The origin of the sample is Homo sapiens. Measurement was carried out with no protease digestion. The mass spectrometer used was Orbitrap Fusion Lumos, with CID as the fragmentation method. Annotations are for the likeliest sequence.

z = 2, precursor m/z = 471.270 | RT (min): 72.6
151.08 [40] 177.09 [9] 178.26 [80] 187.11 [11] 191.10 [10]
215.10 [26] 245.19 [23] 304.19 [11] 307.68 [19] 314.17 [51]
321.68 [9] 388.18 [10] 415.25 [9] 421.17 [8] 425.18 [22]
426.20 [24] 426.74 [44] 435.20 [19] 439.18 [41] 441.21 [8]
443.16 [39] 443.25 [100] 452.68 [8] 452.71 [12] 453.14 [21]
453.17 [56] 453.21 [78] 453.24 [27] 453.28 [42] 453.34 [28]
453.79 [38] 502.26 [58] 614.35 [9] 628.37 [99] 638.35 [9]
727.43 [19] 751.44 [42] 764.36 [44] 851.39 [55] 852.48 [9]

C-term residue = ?
A = alanine.

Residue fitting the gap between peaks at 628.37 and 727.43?
The match is valine (V): gap 99.06, residue mass 99.07.

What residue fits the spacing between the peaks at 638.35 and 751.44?
Observed 113.09, residue mass 113.08, matched to leucine or isoleucine (L/I).

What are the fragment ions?
y2 +TA = 191.10; y3 +I = 304.19; y6 +PIN = 628.37; y7 +V = 727.43; b2 +DV = 215.10; b3 +V = 314.17; b6 +PIN = 638.35; b7 +I = 751.44; b8 +T = 852.48; a2 = 187.11

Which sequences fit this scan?
DVVPINITA (very high)

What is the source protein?
NHS-like protein 1 (NHSL1, Q5SYE7), residues 218 to 226.

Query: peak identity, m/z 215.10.
m/z 215.10, ion b2, the first 2 residues (DV), charge 1+.

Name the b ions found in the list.
b2, b3, b6, b7 and b8.